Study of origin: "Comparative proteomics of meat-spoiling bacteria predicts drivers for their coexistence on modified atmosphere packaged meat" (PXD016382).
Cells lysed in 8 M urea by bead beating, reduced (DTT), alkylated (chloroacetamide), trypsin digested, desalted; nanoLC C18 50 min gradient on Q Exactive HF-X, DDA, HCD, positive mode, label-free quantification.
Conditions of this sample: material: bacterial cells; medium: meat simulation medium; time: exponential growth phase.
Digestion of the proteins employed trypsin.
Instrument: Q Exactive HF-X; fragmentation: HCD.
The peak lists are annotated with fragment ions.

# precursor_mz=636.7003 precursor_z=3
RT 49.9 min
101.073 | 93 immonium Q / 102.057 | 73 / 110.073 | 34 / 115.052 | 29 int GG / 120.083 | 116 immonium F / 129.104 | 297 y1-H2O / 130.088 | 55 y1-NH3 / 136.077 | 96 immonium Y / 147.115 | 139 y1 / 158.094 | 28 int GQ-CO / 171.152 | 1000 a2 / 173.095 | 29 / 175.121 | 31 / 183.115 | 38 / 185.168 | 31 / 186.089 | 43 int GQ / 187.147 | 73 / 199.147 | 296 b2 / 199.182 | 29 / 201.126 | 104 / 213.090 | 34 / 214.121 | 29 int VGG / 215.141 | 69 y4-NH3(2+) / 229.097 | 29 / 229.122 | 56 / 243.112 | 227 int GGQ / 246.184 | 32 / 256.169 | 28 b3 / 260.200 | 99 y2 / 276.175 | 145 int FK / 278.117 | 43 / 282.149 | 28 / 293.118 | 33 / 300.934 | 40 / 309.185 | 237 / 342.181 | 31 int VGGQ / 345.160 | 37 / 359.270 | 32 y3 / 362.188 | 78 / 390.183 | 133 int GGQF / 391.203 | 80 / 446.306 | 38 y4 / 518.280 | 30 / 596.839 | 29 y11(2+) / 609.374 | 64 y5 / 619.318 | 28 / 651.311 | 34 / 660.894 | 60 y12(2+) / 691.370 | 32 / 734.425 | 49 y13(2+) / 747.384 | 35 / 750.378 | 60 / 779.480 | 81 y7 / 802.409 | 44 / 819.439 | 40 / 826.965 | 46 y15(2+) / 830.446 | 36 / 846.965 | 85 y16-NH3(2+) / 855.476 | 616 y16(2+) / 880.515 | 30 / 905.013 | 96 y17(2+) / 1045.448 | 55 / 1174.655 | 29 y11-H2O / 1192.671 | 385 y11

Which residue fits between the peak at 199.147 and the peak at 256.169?
The two peaks differ by 57.022; this matches glycine (G), residue mass 57.021.

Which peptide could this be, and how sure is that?
VVGGQFKPNTTGIYSVLK
Assignment confidence: very strong
Competing matches: nothing close

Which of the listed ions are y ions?
y1, y2, y3, y4, y5, y7, y11, y12, y13, y15, y16 and y17.

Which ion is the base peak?
The ion a2 gives the peak at m/z 171.152; it corresponds to the first 2 residues (VV), charge 1+, minus CO.

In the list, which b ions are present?
b2 and b3.

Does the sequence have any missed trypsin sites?
Zero missed sites.